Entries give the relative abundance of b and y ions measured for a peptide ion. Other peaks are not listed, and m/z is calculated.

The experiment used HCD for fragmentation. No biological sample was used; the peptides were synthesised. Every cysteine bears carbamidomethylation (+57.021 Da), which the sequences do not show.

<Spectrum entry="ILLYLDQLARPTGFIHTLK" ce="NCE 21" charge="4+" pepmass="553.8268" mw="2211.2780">
<mz_array>147.113 227.175 340.259 494.624 532.967 570.661 585.343 620.862 625.016 662.711 700.405 741.433 798.946 855.489 937.020 1013.578</mz_array>
<intensity_array>0.02 0.43 0.10 0.04 0.04 0.15 0.04 0.10 0.41 1.00 0.11 0.04 0.13 0.30 0.08 0.03</intensity_array>
<ann>"y1" "b2" "b3" "y13+++" "y14+++" "y15+++" "y10++" "y11++" "y16+++" "y17+++" "y18+++" "y13++" "y14++" "y15++" "y16++" "y9"</ann>
</Spectrum>

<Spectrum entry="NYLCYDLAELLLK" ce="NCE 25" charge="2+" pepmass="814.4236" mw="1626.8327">
<mz_array>147.113 260.197 278.114 373.281 391.198 486.365 551.228 615.408 619.328 675.870 686.445 714.292 757.402 799.529 829.319 914.556 942.403 1013.440 1077.619 1142.482 1237.650 1255.566 1350.734 1368.650</mz_array>
<intensity_array>0.05 0.09 0.61 0.06 0.62 0.07 0.13 0.08 0.09 0.18 0.13 0.04 0.06 0.10 0.03 0.29 0.02 0.02 0.54 0.03 1.00 0.03 0.55 0.02</intensity_array>
<ann>"y1" "y2" "b2" "y3" "b3" "y4" "b4" "y5" "y10++" "y11++" "y6" "b5" "y12++" "y7" "b6" "y8" "b7" "b8" "y9" "b9" "y10" "b10" "y11" "b11"</ann>
</Spectrum>

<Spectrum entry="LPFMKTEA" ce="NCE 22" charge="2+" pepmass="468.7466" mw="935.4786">
<mz_array>211.144 219.098 320.145 358.213 363.678 412.205 424.223 448.240 489.253 579.281 617.348 718.396 726.349 823.402 847.438</mz_array>
<intensity_array>0.08 0.01 0.01 0.02 0.04 1.00 0.03 0.03 0.01 0.06 0.01 0.01 0.21 0.12 0.01</intensity_array>
<ann>"b2" "y2" "y3" "b3" "y6++" "y7++" "b7++" "y4" "b4" "y5" "b5" "b6" "y6" "y7" "b7"</ann>
</Spectrum>